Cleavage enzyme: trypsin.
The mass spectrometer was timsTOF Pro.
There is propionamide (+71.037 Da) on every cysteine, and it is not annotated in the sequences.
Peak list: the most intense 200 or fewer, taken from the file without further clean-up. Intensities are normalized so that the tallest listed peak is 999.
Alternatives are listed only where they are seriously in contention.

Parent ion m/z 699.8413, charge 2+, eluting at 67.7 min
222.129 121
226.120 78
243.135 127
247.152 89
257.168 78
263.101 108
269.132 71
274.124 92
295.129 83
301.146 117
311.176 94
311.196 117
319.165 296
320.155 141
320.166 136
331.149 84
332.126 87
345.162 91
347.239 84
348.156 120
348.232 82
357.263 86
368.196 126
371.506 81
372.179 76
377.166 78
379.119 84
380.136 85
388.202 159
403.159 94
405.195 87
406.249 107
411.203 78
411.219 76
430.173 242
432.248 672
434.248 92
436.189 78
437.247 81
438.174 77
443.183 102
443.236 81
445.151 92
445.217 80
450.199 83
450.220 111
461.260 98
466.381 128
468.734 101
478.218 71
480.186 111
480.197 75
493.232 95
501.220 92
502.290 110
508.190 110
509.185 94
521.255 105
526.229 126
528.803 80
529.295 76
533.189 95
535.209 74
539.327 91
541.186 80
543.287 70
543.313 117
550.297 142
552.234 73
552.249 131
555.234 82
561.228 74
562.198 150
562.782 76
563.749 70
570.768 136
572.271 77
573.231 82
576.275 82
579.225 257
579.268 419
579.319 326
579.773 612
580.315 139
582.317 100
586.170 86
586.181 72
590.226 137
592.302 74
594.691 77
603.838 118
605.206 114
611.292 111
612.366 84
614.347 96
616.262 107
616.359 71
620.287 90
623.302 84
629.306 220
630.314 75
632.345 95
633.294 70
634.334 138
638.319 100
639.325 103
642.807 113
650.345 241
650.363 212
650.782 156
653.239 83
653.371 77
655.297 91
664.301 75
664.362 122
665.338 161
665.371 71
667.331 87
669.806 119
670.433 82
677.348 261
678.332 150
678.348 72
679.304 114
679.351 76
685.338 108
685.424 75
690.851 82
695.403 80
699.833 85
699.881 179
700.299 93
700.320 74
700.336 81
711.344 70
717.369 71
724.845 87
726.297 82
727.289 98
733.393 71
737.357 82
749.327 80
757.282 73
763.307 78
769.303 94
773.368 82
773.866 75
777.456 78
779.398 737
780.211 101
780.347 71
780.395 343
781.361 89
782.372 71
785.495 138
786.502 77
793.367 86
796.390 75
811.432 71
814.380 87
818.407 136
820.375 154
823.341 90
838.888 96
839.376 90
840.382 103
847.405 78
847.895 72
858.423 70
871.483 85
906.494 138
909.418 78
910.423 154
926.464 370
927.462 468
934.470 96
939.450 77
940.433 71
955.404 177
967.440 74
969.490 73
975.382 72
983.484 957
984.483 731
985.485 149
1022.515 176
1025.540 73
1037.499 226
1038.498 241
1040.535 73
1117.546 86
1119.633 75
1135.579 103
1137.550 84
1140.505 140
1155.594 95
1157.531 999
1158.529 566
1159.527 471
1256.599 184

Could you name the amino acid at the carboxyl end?
K = lysine.

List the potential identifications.
AAVCGFEAFIN(+0.98)GK
Match confidence: 95%

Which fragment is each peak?
y3 (319.165); y4 (432.248); y5 (579.319); y6 (650.345); y7 (779.398); y8 (926.464); y9 (983.484); y10 (1157.531); y10++ (579.268); y11 (1256.599); b6 (620.287); b7 (749.327); b8 (820.375); b9 (967.440); y10-NH3 (1140.505); int(AVC) (345.162); int(FEA) (348.156); int(CGFE) (508.190); y3 M+1 (320.166); y7 M+1 (780.395); y9 M+1 (984.483); y9 M+2 (985.485); y10 M+1 (1158.529); y10 M+2 (1159.527)

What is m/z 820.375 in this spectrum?
The ion b8 gives the peak at m/z 820.375; it corresponds to the first 8 residues (AAVCGFEA), charge 1+.